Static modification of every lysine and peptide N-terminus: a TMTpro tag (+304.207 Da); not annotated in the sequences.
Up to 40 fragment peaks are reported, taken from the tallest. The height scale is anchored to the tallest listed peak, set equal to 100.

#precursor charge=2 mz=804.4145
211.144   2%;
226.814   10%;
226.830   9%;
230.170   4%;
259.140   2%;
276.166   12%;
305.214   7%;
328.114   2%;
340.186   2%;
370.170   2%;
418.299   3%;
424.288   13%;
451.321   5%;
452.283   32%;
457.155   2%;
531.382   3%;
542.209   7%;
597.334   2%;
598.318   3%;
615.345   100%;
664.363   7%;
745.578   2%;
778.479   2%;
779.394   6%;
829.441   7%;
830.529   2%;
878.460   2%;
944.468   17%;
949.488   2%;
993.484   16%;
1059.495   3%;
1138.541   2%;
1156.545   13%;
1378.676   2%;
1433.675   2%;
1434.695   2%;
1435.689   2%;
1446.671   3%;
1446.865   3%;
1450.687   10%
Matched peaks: y2 276.166; y5 615.345; y7 829.441; y8 944.468; y9 1059.495; y10 1156.545; b1 452.283; b3 664.363; b4 779.394; b5 878.460; b6 993.484; y2-NH3 259.140; y5-H2O 597.334; y5-NH3 598.318; y10-H2O 1138.541; a1 424.288; internal PI 211.144; internal PN[+0.9840]D 328.114; internal PIE 340.186; internal PN[+0.9840]DVD 542.209; tag ion 305.214
Top hit: FPN[+0.9840]DVDPIETR - 99%
Modifications: deamidation on N3 | Monoisotopic mass: 1606.8163 Da | Error: -1.2 ppm

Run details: Protease: trypsin. Data were collected on Orbitrap Fusion Lumos.